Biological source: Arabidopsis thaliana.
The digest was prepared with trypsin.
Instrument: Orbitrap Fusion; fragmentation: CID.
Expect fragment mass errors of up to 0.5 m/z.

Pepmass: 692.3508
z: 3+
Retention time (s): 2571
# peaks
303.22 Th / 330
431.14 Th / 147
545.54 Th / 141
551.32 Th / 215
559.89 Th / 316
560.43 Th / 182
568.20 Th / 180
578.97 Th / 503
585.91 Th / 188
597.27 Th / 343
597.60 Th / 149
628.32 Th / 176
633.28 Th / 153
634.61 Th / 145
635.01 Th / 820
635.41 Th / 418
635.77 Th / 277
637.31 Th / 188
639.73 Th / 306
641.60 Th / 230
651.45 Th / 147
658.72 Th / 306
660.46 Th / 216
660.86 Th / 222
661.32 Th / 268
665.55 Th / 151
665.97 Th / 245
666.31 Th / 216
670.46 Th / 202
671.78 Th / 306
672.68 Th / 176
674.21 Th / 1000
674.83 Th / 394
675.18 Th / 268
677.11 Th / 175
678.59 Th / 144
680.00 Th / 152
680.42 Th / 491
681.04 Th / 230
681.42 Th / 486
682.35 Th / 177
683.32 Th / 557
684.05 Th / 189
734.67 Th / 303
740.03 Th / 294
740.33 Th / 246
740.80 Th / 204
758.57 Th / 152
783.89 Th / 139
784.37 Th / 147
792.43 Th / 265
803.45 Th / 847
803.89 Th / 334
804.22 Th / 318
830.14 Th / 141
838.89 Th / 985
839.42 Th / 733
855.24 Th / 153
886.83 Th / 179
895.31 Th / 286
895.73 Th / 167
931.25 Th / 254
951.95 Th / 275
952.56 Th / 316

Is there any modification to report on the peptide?
None.

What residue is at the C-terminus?
Arginine, R.

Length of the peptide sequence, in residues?
Residue count: 18.

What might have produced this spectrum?
#1 TALIAHFQNSSLMNEDKR (prob. 99%)

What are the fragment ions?
y2+ 303.22 | y6+ 792.43 | y10++ 597.27 | y12++ 734.67 | y13++ 803.45 | y14++ 838.89 | y14+++ 559.89 | y15++ 895.73 | y16++ 951.95 | y17+++ 658.72 | b11++ 585.91 | y5+ or y11++ 661.32

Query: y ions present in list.
y2, y6, y10, y12, y13, y14, y15, y16 and y17.